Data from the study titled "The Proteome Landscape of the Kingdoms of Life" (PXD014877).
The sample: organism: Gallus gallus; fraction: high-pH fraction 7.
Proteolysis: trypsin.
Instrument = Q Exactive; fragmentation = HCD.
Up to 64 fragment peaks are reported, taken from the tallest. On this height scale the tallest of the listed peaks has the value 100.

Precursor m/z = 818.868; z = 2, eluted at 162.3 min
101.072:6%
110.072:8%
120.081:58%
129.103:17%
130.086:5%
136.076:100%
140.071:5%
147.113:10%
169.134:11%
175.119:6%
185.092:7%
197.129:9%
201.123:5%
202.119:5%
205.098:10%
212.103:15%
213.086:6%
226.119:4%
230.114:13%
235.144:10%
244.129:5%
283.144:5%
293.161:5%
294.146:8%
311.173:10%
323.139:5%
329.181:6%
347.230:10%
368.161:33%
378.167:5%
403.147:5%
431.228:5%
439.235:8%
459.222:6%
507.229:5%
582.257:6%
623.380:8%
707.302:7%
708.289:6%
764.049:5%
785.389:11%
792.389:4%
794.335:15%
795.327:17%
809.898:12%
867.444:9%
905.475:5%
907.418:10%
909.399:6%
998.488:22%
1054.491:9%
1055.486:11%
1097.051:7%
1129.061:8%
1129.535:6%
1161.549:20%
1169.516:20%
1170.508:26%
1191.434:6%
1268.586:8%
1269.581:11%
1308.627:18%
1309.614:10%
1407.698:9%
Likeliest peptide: FGYVDFLSAEDMDK - probable, 90%
PTMs: none
Molecular formula: C74H105N15O25S
Matched intensity: 45%
Bond coverage: 8 of 13
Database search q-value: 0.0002
Protein match: Nucleolin (NCL, P15771)
Measured neutral mass: 1635.721 Da
Stretches of unproven order: F1-G2, F6-L7, A9-E10, D11-D13
Interpreted peaks: 136.076 imm. Y, 120.081 imm. F, 368.161 b3, 1170.508 y10, 795.327 y7, 129.103 y1-H2O, 1055.486 y9, 1269.581 y11, 205.098 b2, 147.113 y1, 1129.535 b10, 708.289 y6, 582.257 b5, 201.123 LS internal, 378.167 YVD internal, 403.147 SAED internal, 244.129 y2-H2O, 130.086 y1-NH3
Further peaks fit a co-eluting peptide: QTVFYMEDYLTVK, charge 2, m/z 818.90; its peaks: 230.114 b2, 329.181 b3, 347.230 y3, 623.380 y5, 998.488 y8, 1161.549 y9, 1308.627 y10, 1407.698 y11